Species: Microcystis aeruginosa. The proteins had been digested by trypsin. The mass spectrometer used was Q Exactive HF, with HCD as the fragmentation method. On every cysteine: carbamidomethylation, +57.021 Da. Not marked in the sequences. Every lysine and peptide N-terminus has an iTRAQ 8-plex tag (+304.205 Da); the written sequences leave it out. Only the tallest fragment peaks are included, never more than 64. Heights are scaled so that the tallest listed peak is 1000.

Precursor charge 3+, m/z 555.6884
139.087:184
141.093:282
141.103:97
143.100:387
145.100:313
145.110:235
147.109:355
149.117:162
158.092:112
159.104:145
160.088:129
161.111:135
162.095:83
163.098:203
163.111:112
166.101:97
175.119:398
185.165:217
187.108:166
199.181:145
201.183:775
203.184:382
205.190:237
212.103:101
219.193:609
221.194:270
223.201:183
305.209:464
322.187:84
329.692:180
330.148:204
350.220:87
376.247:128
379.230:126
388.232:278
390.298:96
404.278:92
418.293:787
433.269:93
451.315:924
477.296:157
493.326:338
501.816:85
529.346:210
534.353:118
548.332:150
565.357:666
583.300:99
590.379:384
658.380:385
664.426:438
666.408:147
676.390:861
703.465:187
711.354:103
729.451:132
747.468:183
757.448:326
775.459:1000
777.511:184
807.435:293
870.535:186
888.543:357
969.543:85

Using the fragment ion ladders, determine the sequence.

The precursor at m/z 555.6884, charge 3+, has a neutral mass of 1664.043 Da.

The y-ion series, read from the C-terminus, with a start of 19.018 (water plus a proton):
y1 451.315: +432.297 = K(+304.21)
y2 565.357: +114.042 = N
y3 664.426: +99.069 = V
y4 777.511: +113.085 = L/I
From the last y ion to the whole peptide (MH+): 887.54 = residues left unassigned

Starting from a proton (1.007), the b series reads from the N-terminus:
b1 418.293: +417.286 = L/I with the terminal +304.21
b ion 676.390: +258.097 = a gap consistent with E + E
b ion 775.459: +99.069 = V
b ion 888.543: +113.084 = L/I

These steps get as far as L<258.097>VLLVNK, leaving the gaps open. Read L as L or I.

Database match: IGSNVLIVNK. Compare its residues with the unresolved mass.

258.097: GSN, 258.096 by calculation
The whole peptide comes to 1664.045 Da, against 1664.043 measured.

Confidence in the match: secure, 99%
Ion assignments:
305.209,whole tag
390.298,a1
418.293,b1
451.315,y1
534.353,a3
548.332,y2-NH3
565.357,y2
658.380,b4-H2O
664.426,y3
676.390,b4
747.468,a5
757.448,b5-H2O
775.459,b5
777.511,y4
870.535,b6-H2O
888.543,b6